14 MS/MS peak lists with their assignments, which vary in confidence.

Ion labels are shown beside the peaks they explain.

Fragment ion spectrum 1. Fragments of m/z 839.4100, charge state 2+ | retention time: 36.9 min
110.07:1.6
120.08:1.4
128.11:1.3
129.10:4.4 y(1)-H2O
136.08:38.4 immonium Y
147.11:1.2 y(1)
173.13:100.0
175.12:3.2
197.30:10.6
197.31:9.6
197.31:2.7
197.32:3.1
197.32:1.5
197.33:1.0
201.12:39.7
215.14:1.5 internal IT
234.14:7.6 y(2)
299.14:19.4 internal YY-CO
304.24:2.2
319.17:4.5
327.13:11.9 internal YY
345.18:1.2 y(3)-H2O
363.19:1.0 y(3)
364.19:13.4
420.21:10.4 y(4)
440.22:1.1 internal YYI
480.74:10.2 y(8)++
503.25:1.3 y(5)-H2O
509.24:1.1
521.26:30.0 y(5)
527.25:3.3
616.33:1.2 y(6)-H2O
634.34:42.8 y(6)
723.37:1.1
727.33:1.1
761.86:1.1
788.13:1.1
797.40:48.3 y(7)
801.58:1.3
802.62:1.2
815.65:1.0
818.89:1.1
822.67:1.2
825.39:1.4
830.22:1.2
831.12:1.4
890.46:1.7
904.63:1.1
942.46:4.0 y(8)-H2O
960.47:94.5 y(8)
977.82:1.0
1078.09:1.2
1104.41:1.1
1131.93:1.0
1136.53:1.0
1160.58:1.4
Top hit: (+43.01)-ETQKSTYYITGESK, 98%
Calculated mass: 1676.7893 Da; Organism: Homo sapiens

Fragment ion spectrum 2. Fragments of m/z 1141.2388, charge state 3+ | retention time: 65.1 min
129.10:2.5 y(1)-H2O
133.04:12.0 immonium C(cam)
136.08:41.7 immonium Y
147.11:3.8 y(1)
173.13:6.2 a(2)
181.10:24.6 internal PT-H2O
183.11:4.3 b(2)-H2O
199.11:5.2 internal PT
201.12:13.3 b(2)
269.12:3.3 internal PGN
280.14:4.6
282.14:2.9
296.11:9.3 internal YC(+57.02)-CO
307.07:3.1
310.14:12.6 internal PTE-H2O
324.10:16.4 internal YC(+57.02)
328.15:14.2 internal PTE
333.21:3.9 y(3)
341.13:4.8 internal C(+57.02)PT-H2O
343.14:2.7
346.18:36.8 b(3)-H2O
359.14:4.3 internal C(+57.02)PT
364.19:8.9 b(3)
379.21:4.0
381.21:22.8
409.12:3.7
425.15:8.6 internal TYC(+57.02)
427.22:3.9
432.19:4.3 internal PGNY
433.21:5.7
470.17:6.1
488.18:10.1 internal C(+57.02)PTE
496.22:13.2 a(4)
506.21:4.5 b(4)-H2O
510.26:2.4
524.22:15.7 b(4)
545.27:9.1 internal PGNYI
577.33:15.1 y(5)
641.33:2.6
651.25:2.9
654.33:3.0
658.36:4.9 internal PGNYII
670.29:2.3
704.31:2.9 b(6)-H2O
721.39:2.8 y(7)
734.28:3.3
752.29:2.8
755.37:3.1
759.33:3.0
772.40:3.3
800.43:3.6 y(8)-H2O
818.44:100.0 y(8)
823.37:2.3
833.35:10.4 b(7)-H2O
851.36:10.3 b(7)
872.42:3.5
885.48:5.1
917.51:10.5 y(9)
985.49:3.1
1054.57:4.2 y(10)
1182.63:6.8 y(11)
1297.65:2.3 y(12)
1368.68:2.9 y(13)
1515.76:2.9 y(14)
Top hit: VTYC(+57.02)PTEPGNYIINIK(+43.01)FADQHVPGSPFSVK, 99%
Calculated mass: 3420.6813 Da; Organism: Homo sapiens

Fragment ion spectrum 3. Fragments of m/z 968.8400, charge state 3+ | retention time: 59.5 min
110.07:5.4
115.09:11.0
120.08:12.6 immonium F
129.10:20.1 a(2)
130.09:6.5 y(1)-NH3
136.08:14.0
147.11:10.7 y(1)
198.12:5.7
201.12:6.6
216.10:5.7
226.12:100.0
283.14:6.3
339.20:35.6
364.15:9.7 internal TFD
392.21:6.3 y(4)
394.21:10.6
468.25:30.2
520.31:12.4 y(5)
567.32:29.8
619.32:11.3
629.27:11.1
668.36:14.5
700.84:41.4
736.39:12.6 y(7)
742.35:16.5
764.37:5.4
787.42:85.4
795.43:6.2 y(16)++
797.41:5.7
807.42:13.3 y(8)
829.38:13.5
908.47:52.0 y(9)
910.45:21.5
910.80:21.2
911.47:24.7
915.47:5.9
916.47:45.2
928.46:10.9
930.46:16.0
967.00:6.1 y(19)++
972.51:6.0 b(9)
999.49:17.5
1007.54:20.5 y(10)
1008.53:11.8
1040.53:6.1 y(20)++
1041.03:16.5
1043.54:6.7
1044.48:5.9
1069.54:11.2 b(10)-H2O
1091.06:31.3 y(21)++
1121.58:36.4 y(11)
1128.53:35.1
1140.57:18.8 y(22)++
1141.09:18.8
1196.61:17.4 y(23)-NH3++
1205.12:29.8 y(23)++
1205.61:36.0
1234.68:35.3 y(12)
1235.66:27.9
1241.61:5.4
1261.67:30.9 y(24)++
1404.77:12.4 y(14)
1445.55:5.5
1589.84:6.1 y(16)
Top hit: GVPQ(+0.98)IEVTFDIDANGILNVTATDKSTGK, 65%; GVPQIEVTFDIDANGILNVTATDKSTGK isolated at M+1, 30%

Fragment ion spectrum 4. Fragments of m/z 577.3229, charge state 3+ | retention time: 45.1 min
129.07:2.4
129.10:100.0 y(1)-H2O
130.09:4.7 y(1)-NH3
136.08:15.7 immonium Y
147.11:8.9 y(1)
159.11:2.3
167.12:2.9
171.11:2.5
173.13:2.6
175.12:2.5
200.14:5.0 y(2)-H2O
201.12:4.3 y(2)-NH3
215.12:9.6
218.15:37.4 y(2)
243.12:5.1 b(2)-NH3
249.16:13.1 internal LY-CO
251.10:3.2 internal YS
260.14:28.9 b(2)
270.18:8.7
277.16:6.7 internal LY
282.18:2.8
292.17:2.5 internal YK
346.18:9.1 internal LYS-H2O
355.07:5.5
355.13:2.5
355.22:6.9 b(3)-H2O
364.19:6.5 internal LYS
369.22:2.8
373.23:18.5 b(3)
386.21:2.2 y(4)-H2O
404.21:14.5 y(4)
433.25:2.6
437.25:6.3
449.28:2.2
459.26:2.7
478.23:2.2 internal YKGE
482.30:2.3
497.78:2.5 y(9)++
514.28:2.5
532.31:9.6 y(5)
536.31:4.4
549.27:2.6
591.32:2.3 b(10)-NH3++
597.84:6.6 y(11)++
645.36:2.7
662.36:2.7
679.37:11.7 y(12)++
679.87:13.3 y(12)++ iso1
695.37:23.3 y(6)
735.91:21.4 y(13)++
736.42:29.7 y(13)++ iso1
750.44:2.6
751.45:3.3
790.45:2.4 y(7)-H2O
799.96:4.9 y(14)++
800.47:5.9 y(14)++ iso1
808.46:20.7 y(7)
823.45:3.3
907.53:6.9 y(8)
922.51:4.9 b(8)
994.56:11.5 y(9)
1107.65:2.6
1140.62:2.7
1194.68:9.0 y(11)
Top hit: MKLYSLSVLYKGEAK, 99%
Calculated mass: 1728.9484 Da; Organism: Homo sapiens

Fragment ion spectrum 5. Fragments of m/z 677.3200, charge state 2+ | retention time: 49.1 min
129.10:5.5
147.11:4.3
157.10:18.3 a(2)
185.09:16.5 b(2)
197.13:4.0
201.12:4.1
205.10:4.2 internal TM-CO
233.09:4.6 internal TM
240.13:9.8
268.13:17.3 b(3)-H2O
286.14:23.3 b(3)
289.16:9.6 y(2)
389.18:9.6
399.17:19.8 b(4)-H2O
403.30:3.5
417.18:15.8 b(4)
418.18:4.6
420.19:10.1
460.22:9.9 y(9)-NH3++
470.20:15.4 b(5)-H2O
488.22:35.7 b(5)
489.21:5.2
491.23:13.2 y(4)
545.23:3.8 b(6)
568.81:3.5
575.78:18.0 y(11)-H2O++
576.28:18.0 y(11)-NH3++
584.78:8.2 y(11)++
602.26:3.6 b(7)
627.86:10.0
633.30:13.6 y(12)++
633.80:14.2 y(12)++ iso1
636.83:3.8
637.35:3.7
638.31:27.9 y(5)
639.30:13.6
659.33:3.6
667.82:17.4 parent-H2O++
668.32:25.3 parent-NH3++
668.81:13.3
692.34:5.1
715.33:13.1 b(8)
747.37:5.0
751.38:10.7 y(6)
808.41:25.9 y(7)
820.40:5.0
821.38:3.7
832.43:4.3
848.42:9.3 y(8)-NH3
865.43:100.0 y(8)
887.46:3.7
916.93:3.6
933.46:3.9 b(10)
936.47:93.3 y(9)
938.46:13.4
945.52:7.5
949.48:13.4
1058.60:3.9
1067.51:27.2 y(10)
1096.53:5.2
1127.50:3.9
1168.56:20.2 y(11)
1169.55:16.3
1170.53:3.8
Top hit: SPTMAGGLFAMNR isolated at M+1, 90%
Calculated mass: 1351.6377 Da; Organism: Homo sapiens

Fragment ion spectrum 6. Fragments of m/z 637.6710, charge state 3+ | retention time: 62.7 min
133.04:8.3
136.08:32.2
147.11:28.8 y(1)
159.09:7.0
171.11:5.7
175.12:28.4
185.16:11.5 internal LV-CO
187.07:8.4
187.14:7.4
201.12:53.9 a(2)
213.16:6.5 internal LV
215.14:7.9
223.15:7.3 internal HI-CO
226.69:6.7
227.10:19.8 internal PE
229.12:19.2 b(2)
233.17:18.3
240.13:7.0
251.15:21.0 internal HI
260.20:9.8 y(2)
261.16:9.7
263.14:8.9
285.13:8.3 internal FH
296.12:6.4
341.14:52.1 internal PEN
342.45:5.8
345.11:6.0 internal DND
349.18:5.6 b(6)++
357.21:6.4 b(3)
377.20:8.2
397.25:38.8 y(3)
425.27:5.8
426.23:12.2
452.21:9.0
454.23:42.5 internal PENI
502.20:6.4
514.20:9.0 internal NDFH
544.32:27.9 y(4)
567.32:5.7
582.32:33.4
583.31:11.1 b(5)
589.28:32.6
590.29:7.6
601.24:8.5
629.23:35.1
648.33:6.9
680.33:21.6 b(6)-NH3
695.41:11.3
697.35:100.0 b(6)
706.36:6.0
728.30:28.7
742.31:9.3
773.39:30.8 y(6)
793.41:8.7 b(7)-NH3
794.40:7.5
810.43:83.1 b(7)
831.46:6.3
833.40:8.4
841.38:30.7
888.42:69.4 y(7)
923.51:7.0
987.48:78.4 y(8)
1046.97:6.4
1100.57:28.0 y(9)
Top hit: DLKPENILVDNDFHIK isolated at M+1, 90%
Calculated mass: 1908.9945 Da; Organism: Homo sapiens

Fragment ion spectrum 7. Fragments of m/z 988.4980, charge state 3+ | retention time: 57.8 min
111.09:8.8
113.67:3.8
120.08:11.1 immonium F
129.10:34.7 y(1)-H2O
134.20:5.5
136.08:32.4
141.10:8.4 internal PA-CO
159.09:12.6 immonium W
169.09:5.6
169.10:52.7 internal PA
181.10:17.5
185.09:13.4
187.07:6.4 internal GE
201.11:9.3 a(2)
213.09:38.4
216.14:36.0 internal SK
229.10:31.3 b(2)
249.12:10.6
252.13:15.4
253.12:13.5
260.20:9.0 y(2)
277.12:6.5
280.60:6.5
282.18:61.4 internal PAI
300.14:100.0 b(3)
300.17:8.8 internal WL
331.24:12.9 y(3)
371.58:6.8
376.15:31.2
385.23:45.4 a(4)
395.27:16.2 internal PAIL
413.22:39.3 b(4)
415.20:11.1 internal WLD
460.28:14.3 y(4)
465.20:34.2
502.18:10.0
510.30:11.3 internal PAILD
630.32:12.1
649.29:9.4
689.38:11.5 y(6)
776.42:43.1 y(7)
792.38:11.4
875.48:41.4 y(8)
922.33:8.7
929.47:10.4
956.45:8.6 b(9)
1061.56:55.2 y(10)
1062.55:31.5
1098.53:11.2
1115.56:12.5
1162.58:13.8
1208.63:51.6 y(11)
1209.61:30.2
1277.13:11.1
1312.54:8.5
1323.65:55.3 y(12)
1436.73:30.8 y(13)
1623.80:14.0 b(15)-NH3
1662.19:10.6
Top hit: MPAILDGEEAVSKWLDFGEVSTQEALK, 99%
Calculated mass: 2962.4634 Da; Organism: Homo sapiens

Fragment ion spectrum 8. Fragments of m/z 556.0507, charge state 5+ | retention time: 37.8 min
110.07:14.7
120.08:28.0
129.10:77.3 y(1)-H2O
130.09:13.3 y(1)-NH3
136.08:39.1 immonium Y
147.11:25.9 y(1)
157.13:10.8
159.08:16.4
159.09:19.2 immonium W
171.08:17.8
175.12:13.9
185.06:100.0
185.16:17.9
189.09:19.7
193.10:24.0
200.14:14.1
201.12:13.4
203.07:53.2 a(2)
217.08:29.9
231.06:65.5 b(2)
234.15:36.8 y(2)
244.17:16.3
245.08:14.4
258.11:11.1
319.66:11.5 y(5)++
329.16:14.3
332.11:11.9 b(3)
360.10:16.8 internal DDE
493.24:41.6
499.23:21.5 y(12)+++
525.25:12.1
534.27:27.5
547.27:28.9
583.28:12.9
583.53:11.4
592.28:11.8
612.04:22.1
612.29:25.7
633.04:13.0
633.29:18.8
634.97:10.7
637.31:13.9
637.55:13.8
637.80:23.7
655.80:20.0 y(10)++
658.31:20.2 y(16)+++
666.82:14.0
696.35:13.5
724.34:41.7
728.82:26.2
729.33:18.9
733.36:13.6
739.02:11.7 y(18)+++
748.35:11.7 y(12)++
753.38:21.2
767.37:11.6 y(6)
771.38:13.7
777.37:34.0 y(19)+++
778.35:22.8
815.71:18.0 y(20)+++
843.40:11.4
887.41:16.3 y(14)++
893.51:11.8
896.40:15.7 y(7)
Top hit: DDTDDEIAKYDGKWEVEEM(+15.99)KESK, 99%
Calculated mass: 2775.2069 Da; Organism: Homo sapiens

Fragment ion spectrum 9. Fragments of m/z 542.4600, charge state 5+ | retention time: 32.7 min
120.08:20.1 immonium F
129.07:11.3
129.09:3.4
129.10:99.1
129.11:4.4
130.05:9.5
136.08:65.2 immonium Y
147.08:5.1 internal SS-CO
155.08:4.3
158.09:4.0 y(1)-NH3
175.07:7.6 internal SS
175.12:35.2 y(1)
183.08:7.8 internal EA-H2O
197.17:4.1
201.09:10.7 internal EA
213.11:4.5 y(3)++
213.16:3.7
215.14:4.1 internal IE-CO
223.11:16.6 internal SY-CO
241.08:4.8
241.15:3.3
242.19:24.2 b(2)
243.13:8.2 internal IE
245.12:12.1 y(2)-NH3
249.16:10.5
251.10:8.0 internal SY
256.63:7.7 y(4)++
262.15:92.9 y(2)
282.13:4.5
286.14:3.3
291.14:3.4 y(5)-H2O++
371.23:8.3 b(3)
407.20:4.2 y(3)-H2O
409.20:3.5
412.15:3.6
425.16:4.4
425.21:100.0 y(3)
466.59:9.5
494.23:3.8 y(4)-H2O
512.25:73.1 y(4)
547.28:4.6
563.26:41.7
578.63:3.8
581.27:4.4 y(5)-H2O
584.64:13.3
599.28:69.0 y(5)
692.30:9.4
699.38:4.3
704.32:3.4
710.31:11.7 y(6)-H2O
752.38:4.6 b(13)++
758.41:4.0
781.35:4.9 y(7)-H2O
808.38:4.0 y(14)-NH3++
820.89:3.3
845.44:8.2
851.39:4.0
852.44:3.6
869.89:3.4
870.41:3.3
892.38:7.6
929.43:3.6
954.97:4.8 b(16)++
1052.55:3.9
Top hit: LKEEGNEQFKKGDYIEAESSYSR isolated at M+1, 70%; LKEEGN(+0.98)EQFKKGDYIEAESSYSR, 10%; LKEEGNEQ(+0.98)FKKGDYIEAESSYSR, 5%
Organism: Homo sapiens

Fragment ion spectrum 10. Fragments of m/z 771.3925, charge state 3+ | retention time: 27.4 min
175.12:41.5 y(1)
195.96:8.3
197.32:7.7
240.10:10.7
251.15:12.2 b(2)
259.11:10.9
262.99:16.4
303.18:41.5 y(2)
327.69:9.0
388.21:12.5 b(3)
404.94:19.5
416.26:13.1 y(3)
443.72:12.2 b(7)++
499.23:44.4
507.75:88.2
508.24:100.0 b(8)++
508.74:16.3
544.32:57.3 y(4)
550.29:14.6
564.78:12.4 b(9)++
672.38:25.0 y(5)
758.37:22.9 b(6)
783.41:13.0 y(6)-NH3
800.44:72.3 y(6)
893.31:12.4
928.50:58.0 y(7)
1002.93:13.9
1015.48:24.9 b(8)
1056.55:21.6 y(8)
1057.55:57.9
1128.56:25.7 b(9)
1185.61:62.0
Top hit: LHHQNQQQ(+0.98)IQQQQQQLQR, 85%; LHHQNQQ(+0.98)QIQQQQQQLQR, 5%
Calculated mass: 2311.1530 Da; Organism: Homo sapiens

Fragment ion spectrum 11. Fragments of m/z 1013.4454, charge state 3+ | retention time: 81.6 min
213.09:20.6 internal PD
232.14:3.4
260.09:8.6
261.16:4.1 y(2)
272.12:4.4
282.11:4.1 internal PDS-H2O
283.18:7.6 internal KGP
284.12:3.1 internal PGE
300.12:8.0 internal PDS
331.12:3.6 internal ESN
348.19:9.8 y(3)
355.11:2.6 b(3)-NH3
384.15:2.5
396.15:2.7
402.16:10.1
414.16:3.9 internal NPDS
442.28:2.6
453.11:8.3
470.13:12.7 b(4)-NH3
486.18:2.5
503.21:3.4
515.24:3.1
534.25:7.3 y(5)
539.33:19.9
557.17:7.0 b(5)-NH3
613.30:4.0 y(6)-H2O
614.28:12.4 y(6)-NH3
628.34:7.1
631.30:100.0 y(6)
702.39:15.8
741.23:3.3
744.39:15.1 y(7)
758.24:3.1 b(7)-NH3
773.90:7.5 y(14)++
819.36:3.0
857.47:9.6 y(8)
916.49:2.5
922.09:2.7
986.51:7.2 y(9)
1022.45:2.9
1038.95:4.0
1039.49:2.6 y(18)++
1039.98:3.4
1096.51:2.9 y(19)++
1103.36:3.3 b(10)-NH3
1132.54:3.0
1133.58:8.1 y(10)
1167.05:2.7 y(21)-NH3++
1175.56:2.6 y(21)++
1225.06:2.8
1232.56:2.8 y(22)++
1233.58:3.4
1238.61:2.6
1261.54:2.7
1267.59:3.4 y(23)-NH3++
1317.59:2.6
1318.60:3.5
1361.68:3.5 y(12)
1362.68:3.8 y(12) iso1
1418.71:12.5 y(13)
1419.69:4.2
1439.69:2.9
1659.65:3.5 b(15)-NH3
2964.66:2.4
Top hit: C(+57.02)NPDSNSANC(+57.02)LEEKGPMFELLPGESNK isolated at M+1, 45%; C(+57.02)N(+0.98)PDSNSANC(+57.02)LEEKGPMFELLPGESNK, 40%
Organism: Homo sapiens

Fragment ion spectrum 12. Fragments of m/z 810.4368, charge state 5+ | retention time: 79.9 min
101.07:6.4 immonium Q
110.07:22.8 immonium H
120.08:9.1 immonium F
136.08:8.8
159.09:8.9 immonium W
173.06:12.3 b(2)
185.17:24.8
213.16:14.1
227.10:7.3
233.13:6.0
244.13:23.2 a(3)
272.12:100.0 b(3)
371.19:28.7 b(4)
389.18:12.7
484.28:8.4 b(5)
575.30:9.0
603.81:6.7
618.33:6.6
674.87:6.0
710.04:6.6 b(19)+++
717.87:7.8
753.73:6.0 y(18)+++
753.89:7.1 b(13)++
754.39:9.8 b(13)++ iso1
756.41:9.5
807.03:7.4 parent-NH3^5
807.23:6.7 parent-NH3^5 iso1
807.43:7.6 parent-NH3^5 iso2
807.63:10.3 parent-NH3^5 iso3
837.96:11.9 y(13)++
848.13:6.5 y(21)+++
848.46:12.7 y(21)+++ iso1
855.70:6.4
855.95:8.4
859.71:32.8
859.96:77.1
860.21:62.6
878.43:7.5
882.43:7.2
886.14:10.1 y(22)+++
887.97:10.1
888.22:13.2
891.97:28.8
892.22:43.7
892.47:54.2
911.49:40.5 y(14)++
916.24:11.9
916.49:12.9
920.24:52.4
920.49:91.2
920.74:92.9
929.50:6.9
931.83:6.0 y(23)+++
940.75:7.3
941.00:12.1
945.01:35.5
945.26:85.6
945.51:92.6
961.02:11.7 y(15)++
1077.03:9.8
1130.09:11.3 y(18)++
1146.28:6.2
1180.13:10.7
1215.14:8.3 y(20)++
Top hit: DGVVLEPFRLEHNLAVSNHVFHLRPTVHQTLMWR, 90%
Calculated mass: 4047.1166 Da; Organism: Homo sapiens

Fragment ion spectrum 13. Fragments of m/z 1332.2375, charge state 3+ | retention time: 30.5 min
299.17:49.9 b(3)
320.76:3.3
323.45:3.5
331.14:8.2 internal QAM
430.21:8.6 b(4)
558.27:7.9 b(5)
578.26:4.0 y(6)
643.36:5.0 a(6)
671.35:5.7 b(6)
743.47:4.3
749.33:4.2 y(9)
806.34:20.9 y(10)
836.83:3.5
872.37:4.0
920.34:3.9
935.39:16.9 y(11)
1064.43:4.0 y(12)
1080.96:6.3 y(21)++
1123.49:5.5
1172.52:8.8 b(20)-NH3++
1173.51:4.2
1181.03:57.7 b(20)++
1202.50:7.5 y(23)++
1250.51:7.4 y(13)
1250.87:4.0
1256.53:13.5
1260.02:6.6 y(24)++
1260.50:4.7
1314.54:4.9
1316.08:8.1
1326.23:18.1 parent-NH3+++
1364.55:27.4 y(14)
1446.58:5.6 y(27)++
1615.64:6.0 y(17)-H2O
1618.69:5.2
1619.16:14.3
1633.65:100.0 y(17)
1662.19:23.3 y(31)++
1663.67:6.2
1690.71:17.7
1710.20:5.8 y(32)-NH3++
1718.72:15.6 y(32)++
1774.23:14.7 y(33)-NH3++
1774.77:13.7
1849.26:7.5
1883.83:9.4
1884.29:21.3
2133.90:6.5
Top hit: VQAMQISSEKEEDDNEKRQDPGDNWEEGGGGGGGMEK isolated at M+1, 90%
Calculated mass: 3992.7025 Da; Organism: Homo sapiens

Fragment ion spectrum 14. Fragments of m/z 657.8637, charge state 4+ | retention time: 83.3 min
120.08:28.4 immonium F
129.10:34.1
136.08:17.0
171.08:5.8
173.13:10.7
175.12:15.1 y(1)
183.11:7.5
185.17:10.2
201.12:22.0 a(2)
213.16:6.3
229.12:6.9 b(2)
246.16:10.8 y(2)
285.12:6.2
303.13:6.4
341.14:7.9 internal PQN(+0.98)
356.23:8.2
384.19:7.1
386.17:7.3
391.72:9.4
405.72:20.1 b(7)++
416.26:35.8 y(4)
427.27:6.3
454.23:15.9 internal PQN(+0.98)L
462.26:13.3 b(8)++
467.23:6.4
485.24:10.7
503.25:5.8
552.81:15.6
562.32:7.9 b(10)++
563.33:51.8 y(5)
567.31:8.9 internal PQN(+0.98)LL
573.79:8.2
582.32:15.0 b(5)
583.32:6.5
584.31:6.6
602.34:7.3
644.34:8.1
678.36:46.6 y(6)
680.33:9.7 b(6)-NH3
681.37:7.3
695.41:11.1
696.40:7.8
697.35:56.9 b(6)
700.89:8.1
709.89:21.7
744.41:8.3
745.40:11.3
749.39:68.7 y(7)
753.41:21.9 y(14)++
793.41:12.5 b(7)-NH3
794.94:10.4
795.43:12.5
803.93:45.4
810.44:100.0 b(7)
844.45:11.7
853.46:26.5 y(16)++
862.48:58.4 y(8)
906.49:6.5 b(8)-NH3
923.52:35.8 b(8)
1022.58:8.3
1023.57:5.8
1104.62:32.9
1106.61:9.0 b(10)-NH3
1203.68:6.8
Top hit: DLKPQN(+0.98)LLISDTGELKLADFGLAR, 65%; DLKPQ(+0.98)NLLISDTGELKLADFGLAR, 35%
Organism: Homo sapiens

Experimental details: The sample was taken from Homo sapiens. Digested with trypsin. Fragmentation technique: HCD.